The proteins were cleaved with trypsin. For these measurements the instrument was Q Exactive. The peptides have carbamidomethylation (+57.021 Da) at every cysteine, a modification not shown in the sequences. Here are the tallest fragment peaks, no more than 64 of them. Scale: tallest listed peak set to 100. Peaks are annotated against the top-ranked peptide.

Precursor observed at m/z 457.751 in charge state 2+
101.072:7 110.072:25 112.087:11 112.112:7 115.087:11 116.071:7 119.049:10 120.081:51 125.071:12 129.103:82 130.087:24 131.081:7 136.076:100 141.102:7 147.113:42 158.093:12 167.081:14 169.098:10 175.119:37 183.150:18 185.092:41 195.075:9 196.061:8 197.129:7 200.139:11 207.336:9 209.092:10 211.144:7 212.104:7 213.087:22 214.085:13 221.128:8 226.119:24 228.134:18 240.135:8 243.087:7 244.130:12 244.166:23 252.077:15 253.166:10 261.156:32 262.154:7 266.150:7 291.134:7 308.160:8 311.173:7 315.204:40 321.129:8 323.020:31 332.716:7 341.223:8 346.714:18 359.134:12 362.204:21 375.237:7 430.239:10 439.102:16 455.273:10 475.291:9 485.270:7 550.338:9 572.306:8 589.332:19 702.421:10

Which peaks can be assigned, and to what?
129.103 (y1-H2O), 147.113 (y1), 185.092 (a2), 261.156 (y2), 130.087 (y1-NH3), 213.087 (b2), 362.204 (y3), 589.332 (y5), 244.130 (y2-NH3), 702.421 (y6), 475.291 (y4), 195.075 (b2-H2O), 572.306 (y5-NH3), 308.160 (b3-H2O)

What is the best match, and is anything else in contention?
DPLNLTNK
Confidence: 0.99

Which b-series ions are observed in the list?
b2.